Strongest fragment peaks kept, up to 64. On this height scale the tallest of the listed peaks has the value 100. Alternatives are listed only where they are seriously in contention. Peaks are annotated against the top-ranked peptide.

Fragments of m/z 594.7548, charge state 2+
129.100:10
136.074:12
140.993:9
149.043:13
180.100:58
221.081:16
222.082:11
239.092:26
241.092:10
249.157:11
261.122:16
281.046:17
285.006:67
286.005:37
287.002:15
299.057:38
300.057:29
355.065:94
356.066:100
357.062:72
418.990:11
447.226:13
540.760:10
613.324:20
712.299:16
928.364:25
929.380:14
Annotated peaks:
b_2	261.12
y_6	712.30
Possible sequences:
1. LM(ox)TDGFNSC(cam)K - 0.60

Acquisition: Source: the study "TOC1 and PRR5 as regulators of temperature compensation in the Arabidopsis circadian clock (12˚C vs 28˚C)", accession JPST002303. The biological source of the sample is Arabidopsis thaliana. Protease used: trypsin. Spectra were recorded on Orbitrap Exploris 480 using HCD fragmentation.